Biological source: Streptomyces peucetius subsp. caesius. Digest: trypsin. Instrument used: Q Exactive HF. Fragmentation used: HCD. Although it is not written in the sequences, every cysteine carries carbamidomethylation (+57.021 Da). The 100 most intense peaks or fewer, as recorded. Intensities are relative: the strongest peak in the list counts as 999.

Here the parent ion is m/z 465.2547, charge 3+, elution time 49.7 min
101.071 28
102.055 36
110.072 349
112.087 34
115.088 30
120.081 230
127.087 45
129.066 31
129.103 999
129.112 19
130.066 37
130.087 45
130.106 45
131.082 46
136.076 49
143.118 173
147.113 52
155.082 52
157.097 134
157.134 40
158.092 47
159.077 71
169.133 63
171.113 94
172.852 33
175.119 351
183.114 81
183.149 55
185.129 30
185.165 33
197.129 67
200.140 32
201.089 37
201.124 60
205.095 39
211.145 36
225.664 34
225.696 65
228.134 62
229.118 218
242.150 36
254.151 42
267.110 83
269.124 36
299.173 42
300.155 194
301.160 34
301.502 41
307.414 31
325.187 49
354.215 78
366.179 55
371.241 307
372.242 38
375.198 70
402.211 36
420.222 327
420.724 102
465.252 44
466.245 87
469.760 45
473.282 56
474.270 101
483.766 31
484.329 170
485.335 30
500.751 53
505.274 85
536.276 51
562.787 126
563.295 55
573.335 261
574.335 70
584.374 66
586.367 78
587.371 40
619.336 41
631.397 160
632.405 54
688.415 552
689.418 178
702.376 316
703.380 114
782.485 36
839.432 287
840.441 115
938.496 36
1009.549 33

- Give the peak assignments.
  175.119 = y1; 375.198 = y3; 474.270 = y4; 573.335 = y5; 702.376 = y6; 839.432 = y7; 420.222 = y7 2+; 938.496 = y8; 469.760 = y8 2+; 1009.549 = y9; 505.274 = y9 2+; 562.787 = y10 2+; 619.336 = y11 2+; 157.097 = b2; 158.092 = y1-NH3; 402.211 = b8-H2O 2+; 129.103 = a2; 465.252 = precursor 3+; 143.118 = AV-CO internal; 171.113 = AV internal; 201.089 = AE internal; 201.124 = LD-CO internal; 229.118 = LD internal; 267.110 = HE internal; 300.155 = LDA internal; 366.179 = VHE internal; 102.055 = immonium E; 110.072 = immonium H; 112.087 = immonium R-NH3; 301.160 = LDA internal 13C; 420.724 = y7 2+ 13C; 574.335 = y5 13C; 703.380 = y6 13C; 840.441 = y7 13C

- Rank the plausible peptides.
  GVLDAVHEVVAER [99%]
Likely also present: AGIGFIPVR (2+, m/z 465.28): 129.066 = b2; 242.150 = b3; 299.173 = b4; 371.241 = y3; 688.415 = y6